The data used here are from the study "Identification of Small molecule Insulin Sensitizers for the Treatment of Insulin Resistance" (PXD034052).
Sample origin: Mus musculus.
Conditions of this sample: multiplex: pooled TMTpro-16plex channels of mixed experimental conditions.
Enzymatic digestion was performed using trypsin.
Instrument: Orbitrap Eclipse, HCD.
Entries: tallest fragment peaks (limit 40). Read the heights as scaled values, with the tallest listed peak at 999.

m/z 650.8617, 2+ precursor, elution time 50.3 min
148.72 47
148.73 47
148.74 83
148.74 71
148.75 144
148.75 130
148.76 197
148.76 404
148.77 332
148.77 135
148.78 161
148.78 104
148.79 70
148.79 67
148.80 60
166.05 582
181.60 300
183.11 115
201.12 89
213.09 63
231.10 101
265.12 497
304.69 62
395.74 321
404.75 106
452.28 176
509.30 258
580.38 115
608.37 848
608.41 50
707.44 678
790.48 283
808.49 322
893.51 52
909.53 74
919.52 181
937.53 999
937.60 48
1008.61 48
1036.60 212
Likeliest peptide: [+304.2071]-FGVVTEVVM[+15.9949]
Estimated probability: 99%
Formula: C53[13C]7H98N10[15N]2O17S
Theoretical neutral mass: 1299.7069 Da
Explained intensity: 64%
Cleavages seen: 8 of 8
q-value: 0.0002
Species: Mus musculus
Precursor neutral mass: 1299.709 Da
Residues whose order the peaks leave open: none
Interpreted peaks: y1 166.05, y2 265.12, b1 452.28, b2 509.30, b3 608.37, b4 707.44, b5 808.49, b6 937.53, b7 1036.60, y2-CH4SO 201.12, b5-H2O 790.48, b6-H2O 919.52, a3 580.38, a6 909.53, a7 1008.61, internal TE-H2O 213.09, internal TE 231.10